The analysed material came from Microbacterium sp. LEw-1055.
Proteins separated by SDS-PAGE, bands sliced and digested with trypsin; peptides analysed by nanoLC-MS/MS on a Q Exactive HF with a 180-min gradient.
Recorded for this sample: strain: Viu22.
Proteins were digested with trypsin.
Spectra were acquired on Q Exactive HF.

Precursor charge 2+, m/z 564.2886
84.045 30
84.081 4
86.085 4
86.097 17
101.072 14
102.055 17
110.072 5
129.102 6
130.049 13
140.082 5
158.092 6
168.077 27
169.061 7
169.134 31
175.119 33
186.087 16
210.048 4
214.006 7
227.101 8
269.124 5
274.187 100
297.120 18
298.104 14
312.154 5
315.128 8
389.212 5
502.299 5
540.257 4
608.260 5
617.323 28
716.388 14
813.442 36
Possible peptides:
1. QGEPVDIDVR: 99%
Modified residues: none | Matched intensity: 82% | Cleavages seen: 8 of 9 | Precursor neutral mass: 1126.563 Da | Stretches of unproven order: Q1-G2
Fragment ions: Imm-E-H2O at 84.05 | Imm-L/I at 86.10 | a1 at 101.07 | Imm-E at 102.06 | a2 at 158.09 | b2-H2O at 168.08 | b2-NH3 at 169.06 | y1 at 175.12 | b2 at 186.09 | internal EP at 227.10 | y2 at 274.19 | b3-H2O at 297.12 | b3-NH3 at 298.10 | internal PVD at 312.15 | b3 at 315.13 | y3 at 389.21 | y4 at 502.30 | b6-H2O at 608.26 | y5 at 617.32 | y6 at 716.39 | y7 at 813.44